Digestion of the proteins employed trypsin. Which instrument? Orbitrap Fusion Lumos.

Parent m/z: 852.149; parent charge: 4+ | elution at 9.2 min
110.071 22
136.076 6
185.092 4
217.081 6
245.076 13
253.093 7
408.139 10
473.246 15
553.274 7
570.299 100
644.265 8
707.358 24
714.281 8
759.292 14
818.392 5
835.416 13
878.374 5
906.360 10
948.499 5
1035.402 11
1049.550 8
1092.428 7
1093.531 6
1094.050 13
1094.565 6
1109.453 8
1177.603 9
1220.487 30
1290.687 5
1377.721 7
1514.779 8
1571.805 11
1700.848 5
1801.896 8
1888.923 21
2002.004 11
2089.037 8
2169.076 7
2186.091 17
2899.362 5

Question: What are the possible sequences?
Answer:
* DEYVHDFEGQPSLSTEGHSIQTIQHPPSNR - 0.99

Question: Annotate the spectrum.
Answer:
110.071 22 imm H
136.076 6 imm Y
185.092 4 internal-PS
217.081 6 a2
245.076 13 b2
253.093 7 internal-HD
408.139 10 b3
473.246 15 y4
553.274 7 y5-NH3
570.299 100 y5
644.265 8 b5
707.358 24 y6
714.281 8 ?
759.292 14 b6
818.392 5 y7-NH3
835.416 13 y7
878.374 5 ?
906.360 10 b7
948.499 5 y8
1035.402 11 b8
1049.550 8 y9
1092.428 7 b9
1093.531 6 ?
1094.050 13 ?
1094.565 6 ?
1109.453 8 ?
1177.603 9 y10
1220.487 30 b10
1290.687 5 y11
1377.721 7 y12
1514.779 8 y13
1571.805 11 y14
1700.848 5 y15
1801.896 8 y16
1888.923 21 y17
2002.004 11 y18
2089.037 8 y19
2169.076 7 y20-NH3
2186.091 17 y20
2899.362 5 y26

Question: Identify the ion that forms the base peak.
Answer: At m/z 570.299 the ion is y5, which denotes the last 5 residues (PPSNR), charge 1+.

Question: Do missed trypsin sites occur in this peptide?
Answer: Zero.

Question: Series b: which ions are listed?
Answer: b2, b3, b5, b6, b7, b8, b9 and b10.

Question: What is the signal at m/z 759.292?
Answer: The m/z 759.292 peak is b6, meaning the first 6 residues (DEYVHD), charge 1+.